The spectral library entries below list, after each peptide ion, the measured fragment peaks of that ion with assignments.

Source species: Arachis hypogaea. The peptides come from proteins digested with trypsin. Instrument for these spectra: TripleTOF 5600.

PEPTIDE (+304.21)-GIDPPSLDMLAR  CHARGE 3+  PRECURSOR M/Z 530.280
143.102	65	?
145.105	90	?
157.096	87	PS-CO internal
158.092	72	y1-NH3
167.081	70	PS-H2O internal
173.127	55	SL-CO internal
175.118	262	y1
185.091	156	PS internal
201.122	66	SL internal
201.181	148	?
217.136	64	?
219.079	65	DM-CO internal
219.189	75	?
229.129	116	y2-NH3
246.156	56	y2
247.074	61	DM internal
305.216	64	?
316.149	176	SLD internal
359.244	62	y3
362.229	818	b1
413.202	149	PSLD internal
447.319	221	a2
475.318	240	b2
490.277	474	y4
589.340	53	?
590.337	999	b3
591.356	85	?
605.282	74	?
605.310	194	y5
687.398	84	b4
718.364	126	?
718.392	130	y6
718.411	57	?
805.398	150	?
805.424	300	y7
902.466	811	?
902.472	58	y8
902.505	82	?
999.521	116	y9
999.539	86	?
Confidence in the match: confident

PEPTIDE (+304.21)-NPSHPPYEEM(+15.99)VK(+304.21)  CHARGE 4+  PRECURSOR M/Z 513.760
110.071	659	imm(H)
136.076	422	imm(Y)
143.095	123	?
143.106	228	?
145.102	375	?
161.109	123	?
163.105	243	?
201.182	999	?
203.182	219	?
205.192	197	?
219.197	409	?
221.197	181	?
233.129	188	?
305.207	415	?
305.209	178	cleaved tag
323.223	131	?
419.259	576	b1
440.275	137	?
440.277	168	?
451.311	939	y1
451.328	431	?
459.233	128	b6-NH3²⁺
461.286	141	?
487.209	224	?
550.379	325	y2
550.403	180	?
585.338	156	b3-H2O
603.329	166	b3
616.265	124	?
678.325	193	b9²⁺
712.412	166	?
737.388	140	?
740.382	188	b4
865.564	123	?
936.592	166	?
1097.572	190	b7
1159.628	188	?
1226.613	259	b8
1230.671	155	?
1355.687	159	?
Confidence in the match: confident

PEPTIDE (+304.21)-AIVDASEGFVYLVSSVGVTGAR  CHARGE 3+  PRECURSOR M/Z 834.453
136.075	779	imm(Y)
175.119	427	y1
201.182	432	?
229.120	284	?
259.091	432	?
358.159	303	?
376.247	467	b1
387.206	348	y4-NH3
434.250	386	?
451.316	438	?
489.320	412	?
560.312	682	y6
580.317	295	?
580.347	412	?
588.400	410	b3
659.371	443	y7
703.423	326	b4
703.455	308	?
743.409	510	?
746.396	547	?
861.497	269	b6
925.428	285	?
932.519	999	y10
971.484	343	?
990.559	435	b7
1025.577	283	?
1045.612	305	y11
1046.597	506	?
1047.554	388	b8
1047.579	530	?
1048.537	349	?
1054.524	545	?
1194.594	744	?
1194.639	551	b9
1208.693	384	?
1236.592	311	?
1266.650	278	?
1293.720	366	b10
1294.684	292	?
1554.774	284	?
Confidence in the match: confident

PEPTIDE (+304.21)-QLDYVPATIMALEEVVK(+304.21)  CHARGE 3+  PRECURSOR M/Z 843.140
136.077	113	imm(Y)
145.107	129	?
147.109	121	?
159.095	175	?
175.119	165	?
201.183	200	?
229.119	104	LD internal
252.134	547	PAT-H2O internal
255.096	112	?
259.089	191	?
270.143	165	PAT internal
305.211	234	cleaved tag
418.295	219	?
433.275	192	b1
451.317	486	y1
546.344	104	y7²⁺
550.382	312	y2
550.406	104	?
649.465	123	y3
661.367	286	y15³⁺
661.396	148	?
754.408	103	?
778.485	165	y4
824.426	253	?
824.455	306	b4
907.540	289	y5
907.570	158	?
922.493	113	?
923.488	999	?
923.515	707	b5
923.545	344	?
1020.601	103	?
1091.648	161	y7
1174.600	234	?
1174.639	165	b8-H2O
1192.652	217	b8
1287.727	208	b9-H2O
1305.686	130	?
1305.732	105	b9
1436.766	108	b10
Confidence in the match: confident

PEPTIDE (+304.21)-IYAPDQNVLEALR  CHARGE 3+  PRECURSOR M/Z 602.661
130.066	151	?
136.074	299	imm(Y)
141.098	167	?
143.100	143	?
158.092	143	y1-NH3
159.091	126	?
175.118	358	y1
185.107	292	?
189.092	132	?
201.122	119	?
201.183	430	?
213.100	203	?
219.191	334	?
230.113	119	?
298.191	609	?
305.214	304	cleaved tag
326.187	251	?
341.145	149	PDQ internal
359.235	202	y3
418.279	364	?
418.304	679	b1
441.210	999	?
442.223	233	?
451.315	262	?
488.284	161	y4
508.332	269	?
508.352	119	?
526.301	124	?
579.370	352	?
581.345	452	?
581.375	407	?
650.411	508	?
652.377	238	?
652.398	612	b3
652.421	182	?
700.430	257	y6
763.499	220	?
814.482	286	y7
878.525	282	?
1057.587	166	?
Confidence in the match: confident